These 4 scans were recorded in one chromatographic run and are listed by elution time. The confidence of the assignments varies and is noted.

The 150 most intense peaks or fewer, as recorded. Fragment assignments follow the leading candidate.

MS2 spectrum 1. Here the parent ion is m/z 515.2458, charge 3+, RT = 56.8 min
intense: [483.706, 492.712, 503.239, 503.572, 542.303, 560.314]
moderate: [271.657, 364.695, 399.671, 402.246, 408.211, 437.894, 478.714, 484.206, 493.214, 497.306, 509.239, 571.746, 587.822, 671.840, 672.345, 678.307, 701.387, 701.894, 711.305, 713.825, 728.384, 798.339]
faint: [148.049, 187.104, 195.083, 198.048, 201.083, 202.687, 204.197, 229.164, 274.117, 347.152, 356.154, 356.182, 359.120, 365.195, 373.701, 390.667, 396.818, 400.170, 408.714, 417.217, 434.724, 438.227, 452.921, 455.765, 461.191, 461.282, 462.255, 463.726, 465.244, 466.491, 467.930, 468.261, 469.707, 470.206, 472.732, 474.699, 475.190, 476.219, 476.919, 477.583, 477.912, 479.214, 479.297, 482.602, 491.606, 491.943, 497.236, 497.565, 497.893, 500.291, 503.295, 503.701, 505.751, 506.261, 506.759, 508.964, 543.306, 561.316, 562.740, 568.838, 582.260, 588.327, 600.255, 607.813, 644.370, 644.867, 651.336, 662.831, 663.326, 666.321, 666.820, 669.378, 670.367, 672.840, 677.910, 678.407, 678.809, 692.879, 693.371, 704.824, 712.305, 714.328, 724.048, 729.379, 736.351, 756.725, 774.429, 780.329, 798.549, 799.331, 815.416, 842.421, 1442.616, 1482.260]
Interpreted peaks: 402.25 = y(4), 503.30 = y(5), 560.31 = y(6), 373.70 = y(7) 2+, 417.22 = y(8) 2+, 582.26 = b(6), 711.31 = b(7), 356.15 = b(7) 2+, 798.34 = b(8), 399.67 = b(8) 2+, 492.71 = b(9) 2+, 571.75 = b(11) 2+, 600.26 = b(12) 2+, 678.31 = b(13) 2+, 713.83 = b(14) 2+, 542.30 = y(6)-H2O, 271.66 = y(6)-H2O 2+, 728.38 = y(7)-H2O, 364.70 = y(7)-H2O 2+, 815.42 = y(8)-H2O, 408.21 = y(8)-H2O 2+, 472.73 = y(9)-H2O 2+, 666.32 = y(13)-H2O 2+, 666.82 = y(13)-NH3 2+, 347.15 = b(7)-H2O 2+, 780.33 = b(8)-H2O, 390.67 = b(8)-H2O 2+, 483.71 = b(9)-H2O 2+, 562.74 = b(11)-H2O 2+, 704.82 = b(14)-H2O 2+, 509.24 = p-H2O 3+, 274.12 = internal-SW, 365.20 = y(7)-H2O 2+ 13C, 400.17 = b(8) 2+ 13C, 408.71 = y(8)-H2O 2+ 13C, 484.21 = b(9)-H2O 2+ 13C, 493.21 = b(9) 2+ 13C, 543.31 = y(6)-H2O 13C, 561.32 = y(6) 13C, 678.81 = b(13) 2+ 13C, 712.31 = b(7) 13C, 714.33 = b(14) 2+ 13C
Shortlist:
  GHQTSAESWGTGRAV [confident]
PTMs: none | Theoretical neutral mass: 1542.7175 Da

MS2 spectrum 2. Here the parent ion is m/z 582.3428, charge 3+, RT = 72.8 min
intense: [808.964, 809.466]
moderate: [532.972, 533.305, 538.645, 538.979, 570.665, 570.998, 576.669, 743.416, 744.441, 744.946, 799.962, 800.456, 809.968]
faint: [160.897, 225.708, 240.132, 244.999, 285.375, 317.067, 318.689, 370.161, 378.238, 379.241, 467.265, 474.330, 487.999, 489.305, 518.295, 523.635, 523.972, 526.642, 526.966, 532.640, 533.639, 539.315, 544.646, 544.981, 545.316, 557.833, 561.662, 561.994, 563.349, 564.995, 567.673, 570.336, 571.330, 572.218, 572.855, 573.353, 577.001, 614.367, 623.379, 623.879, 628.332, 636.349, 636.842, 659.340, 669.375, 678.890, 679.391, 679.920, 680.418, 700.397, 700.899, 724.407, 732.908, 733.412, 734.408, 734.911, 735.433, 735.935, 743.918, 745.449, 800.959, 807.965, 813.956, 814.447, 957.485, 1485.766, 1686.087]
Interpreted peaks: 474.33 = y(4), 572.86 = y(10) 2+, 623.38 = y(11) 2+, 679.92 = y(12) 2+, 744.44 = y(13) 2+, 808.96 = y(14) 2+, 636.35 = b(11) 2+, 700.40 = b(12) 2+, 614.37 = y(11)-H2O 2+, 735.43 = y(13)-H2O 2+, 735.94 = y(13)-NH3 2+, 799.96 = y(14)-H2O 2+, 800.46 = y(14)-NH3 2+, 240.13 = b(2)-H2O, 370.16 = b(3)-NH3, 576.67 = p-NH3 3+, 573.35 = y(10) 2+ 13C, 577.00 = p-NH3 3+ 13C, 623.88 = y(11) 2+ 13C, 680.42 = y(12) 2+ 13C, 700.90 = b(12) 2+ 13C, 744.95 = y(13) 2+ 13C, 745.45 = y(13) 2+ 13C2, 800.96 = y(14)-NH3 2+ 13C, 809.47 = y(14) 2+ 13C, 809.97 = y(14) 2+ 13C2
Shortlist:
  KEEITGTLRKDKTLL [confident]
PTMs: none | Theoretical neutral mass: 1744.0094 Da

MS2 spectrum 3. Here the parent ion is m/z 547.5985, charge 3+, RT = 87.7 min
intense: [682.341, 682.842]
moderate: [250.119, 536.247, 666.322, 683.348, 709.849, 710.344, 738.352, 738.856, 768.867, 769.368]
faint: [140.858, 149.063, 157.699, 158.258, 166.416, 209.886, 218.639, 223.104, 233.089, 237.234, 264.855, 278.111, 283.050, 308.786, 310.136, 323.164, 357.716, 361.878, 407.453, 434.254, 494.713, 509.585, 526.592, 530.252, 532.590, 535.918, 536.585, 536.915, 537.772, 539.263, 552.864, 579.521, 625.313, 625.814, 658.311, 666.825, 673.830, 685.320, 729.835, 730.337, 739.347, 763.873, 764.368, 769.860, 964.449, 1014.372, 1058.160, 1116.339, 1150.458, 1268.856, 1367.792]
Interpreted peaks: 310.14 = y(3), 682.34 = y(13) 2+, 763.87 = y(14) 2+, 509.59 = y(14) 3+, 278.11 = b(2), 666.32 = b(12) 2+, 738.35 = b(14) 2+, 673.83 = y(13)-NH3 2+, 729.84 = b(14)-NH3 2+, 250.12 = a(2), 666.83 = b(12) 2+ 13C, 682.84 = y(13) 2+ 13C, 683.35 = y(13) 2+ 13C2, 730.34 = b(14)-NH3 2+ 13C, 738.86 = b(14) 2+ 13C, 764.37 = y(14) 2+ 13C
Shortlist:
  NYKTTPPVLDSDGSF [unlikely]

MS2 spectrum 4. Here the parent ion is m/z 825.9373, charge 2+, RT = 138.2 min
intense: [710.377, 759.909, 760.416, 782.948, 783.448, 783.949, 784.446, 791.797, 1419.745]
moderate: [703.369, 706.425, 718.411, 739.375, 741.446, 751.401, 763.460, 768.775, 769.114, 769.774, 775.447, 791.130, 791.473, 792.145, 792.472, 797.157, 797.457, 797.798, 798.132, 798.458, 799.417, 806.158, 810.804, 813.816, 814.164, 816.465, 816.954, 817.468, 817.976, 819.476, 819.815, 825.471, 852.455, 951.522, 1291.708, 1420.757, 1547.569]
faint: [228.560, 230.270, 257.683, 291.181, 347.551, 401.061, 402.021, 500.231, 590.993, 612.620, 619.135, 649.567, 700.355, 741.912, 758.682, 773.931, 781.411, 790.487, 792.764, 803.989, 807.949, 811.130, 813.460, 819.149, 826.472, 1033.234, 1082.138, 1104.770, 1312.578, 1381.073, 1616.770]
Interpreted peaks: 739.38 = y(6), 852.46 = y(7), 951.52 = y(8), 500.23 = b(5), 700.36 = b(7), 799.42 = b(8), 1419.75 = b(13), 710.38 = b(13) 2+, 759.91 = b(14) 2+, 781.41 = b(8)-H2O, 751.40 = b(14)-NH3 2+, 760.42 = b(14) 2+ 13C, 1420.76 = b(13) 13C
Shortlist:
  GLDVDSLVIEHIQVN [confident]
PTMs: none | Theoretical neutral mass: 1649.8625 Da

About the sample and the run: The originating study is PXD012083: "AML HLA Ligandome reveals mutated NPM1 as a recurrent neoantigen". Derived from Homo sapiens. The study profiles HLA class I and class II (HLA-DR) ligandomes of primary acute myeloid leukemia tumor samples and two AML cell lines to look for endogenous neoantigens from recurrent shared mutations such as NPM1. Thirteen patient PBMC samples were each measured three times with complementary acquisition methods on an Orbitrap Elite, and the cell lines were measured on a Fusion Lumos. Recorded for this sample: material: peripheral blood mononuclear cells; clinical group: acute myeloid leukemia; extract: HLA-bound peptides (immunoprecipitation). Note that the peptides were measured with no protease digestion. Fragment ions were generated by CID.